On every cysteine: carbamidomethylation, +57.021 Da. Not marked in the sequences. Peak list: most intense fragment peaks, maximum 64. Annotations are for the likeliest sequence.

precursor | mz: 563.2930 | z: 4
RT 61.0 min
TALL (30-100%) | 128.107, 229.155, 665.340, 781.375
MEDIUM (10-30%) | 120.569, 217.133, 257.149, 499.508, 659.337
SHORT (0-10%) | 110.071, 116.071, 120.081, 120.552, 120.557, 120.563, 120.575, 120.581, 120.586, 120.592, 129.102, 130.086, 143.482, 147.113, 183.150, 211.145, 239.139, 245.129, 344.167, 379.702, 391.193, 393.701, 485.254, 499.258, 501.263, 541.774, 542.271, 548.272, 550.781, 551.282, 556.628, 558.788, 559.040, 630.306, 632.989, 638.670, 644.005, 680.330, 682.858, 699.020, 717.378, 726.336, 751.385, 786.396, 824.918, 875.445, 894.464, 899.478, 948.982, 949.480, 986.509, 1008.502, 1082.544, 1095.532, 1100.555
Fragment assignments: 110.071 immonium H, 120.081 immonium F, 128.107 a1, 129.102 y1-H2O, 130.086 y1-NH3, 147.113 y1, 217.133 int(PF-CO), 229.155 a2, 239.139 b2-H2O, 245.129 int(PF), 257.149 b2, 391.193 y6++, 499.258 y17++++, 499.508 y17++++ isotope, 501.263 b4, 548.272 y9++, 551.282 y4, 558.788 precursor-H2O++++, 559.040 precursor-NH3++++, 630.306 int(PFTFH), 632.989 y16+++, 665.340 y17+++, 680.330 y5, 682.858 y12++, 699.020 y18+++, 717.378 y6-CH4SO, 751.385 y13++, 781.375 y6, 824.918 y14++, 875.445 y15++, 894.464 y7, 948.982 y16++, 949.480 y16++ isotope, 1008.502 y8, 1095.532 y9
Possible identities:
1) [Acetyl]-ITPFTFHGVISNITEM[Oxidation]KEK (confidence 80%)
Measured neutral mass: 2249.143 Da

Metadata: The sample under study is from Caenorhabditis elegans. Experimental condition: treatment: BS3 cross-linking; dose: 0.5 mM BS3; extract: in-gel trypsin digest of cross-linked bands. The enzyme used for digestion was trypsin. Instrument = Orbitrap Ascend.